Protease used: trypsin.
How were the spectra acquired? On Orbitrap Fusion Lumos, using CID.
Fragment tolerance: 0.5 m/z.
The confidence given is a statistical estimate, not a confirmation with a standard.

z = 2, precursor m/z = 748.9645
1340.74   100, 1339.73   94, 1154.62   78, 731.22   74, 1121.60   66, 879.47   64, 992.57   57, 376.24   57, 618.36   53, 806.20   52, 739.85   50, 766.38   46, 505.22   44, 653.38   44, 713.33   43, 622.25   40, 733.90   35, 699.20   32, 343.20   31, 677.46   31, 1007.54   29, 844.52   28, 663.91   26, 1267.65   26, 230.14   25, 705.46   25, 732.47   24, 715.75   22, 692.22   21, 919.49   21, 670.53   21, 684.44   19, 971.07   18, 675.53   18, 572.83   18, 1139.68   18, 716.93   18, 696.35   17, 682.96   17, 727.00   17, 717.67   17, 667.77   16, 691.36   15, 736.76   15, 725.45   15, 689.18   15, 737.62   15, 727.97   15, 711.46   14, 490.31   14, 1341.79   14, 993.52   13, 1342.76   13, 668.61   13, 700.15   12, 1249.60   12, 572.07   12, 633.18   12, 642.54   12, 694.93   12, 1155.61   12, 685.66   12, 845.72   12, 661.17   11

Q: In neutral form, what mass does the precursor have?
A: 1495.914 Da, obtained as 2 × (m/z − 1.00728).

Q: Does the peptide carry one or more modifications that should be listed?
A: Yes. Modification list: a TMT 6/10/11-plex tag on the N-terminus, dioxidation on M3 and a TMT 6/10/11-plex tag on K8.

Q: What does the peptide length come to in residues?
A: Residues: 8.

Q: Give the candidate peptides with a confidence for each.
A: [TMT6plex]-LFM[Dioxidation]LLLEK[TMT6plex]
Confidence: 90%
Other contenders: none

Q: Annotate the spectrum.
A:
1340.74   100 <unknown>, 1339.73   94 <unknown>, 1154.62   78 <y7>, 731.22   74 <unknown>, 1121.60   66 <b7>, 879.47   64 <b5>, 992.57   57 <b6>, 376.24   57 <y1>, 618.36   53 <y3>, 806.20   52 <unknown>, 739.85   50 <precursor-H2O^2+>, 766.38   46 <b4>, 505.22   44 <y2>, 653.38   44 <b3>, 713.33   43 <unknown>, 622.25   40 <unknown>, 733.90   35 <unknown>, 699.20   32 <unknown>, 343.20   31 <b1>, 677.46   31 <unknown>, 1007.54   29 <y6>, 844.52   28 <y5>, 663.91   26 <unknown>, 1267.65   26 <unknown>, 230.14   25 <unknown>, 705.46   25 <unknown>, 732.47   24 <unknown>, 715.75   22 <unknown>, 692.22   21 <unknown>, 919.49   21 <unknown>, 670.53   21 <unknown>, 684.44   19 <unknown>, 971.07   18 <unknown>, 675.53   18 <unknown>, 572.83   18 <unknown>, 1139.68   18 <unknown>, 716.93   18 <unknown>, 696.35   17 <unknown>, 682.96   17 <unknown>, 727.00   17 <unknown>, 717.67   17 <unknown>, 667.77   16 <unknown>, 691.36   15 <unknown>, 736.76   15 <unknown>, 725.45   15 <unknown>, 689.18   15 <unknown>, 737.62   15 <unknown>, 727.97   15 <unknown>, 711.46   14 <unknown>, 490.31   14 <b2>, 1341.79   14 <unknown>, 993.52   13 <b6 isotope>, 1342.76   13 <unknown>, 668.61   13 <unknown>, 700.15   12 <unknown>, 1249.60   12 <unknown>, 572.07   12 <unknown>, 633.18   12 <unknown>, 642.54   12 <unknown>, 694.93   12 <unknown>, 1155.61   12 <y7 isotope>, 685.66   12 <unknown>, 845.72   12 <y5 isotope>, 661.17   11 <unknown>

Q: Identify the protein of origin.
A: DNA damage-binding protein 1 (DDB1, Q16531), residues 280 to 287.

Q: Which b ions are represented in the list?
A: b1, b2, b3, b4, b5, b6 and b7.